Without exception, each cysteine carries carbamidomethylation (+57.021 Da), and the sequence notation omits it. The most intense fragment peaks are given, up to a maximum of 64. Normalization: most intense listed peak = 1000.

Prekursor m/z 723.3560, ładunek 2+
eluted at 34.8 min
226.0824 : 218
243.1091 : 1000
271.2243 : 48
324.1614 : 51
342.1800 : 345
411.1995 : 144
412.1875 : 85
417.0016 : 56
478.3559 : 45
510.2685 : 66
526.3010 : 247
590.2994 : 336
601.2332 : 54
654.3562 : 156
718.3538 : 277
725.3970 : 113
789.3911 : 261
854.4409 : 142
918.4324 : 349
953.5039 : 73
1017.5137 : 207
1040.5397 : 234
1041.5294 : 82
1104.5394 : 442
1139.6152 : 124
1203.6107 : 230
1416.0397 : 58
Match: NQVSVEAGAPAM(ox)GAK
Assignment confidence: near certain
Modifications: oxidation on M12
Molecular formula: C59H100N18O22S
Share of listed intensity explained: 94%
Order not fixed by the main ion series: N1-Q2, G8-A9, P10-K15
Assigned peaks:
226.0824: b2-NH3
243.1091: b2
324.1614: b3-H2O
342.1800: b3
411.1995: b4-H2O
412.1875: b4-NH3
510.2685: b5-H2O
526.3010: y6-CH4SO
590.2994: y6
654.3562: y8-CH4SO
718.3538: y8
725.3970: y9-CH4SO
789.3911: y9
854.4409: y10-CH4SO
918.4324: y10
953.5039: y11-CH4SO
1017.5137: y11
1040.5397: y12-CH4SO
1104.5394: y12
1139.6152: y13-CH4SO
1203.6107: y13

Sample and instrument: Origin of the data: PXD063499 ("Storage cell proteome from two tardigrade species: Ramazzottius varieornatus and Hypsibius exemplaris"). Organisms in this study: Ramazzottius varieornatus and Hypsibius exemplaris. Sample conditions: material: storage cells; treatment: starved 48 h. Proteolysis: trypsin. Instrument and fragmentation method: Orbitrap Exploris 480, HCD.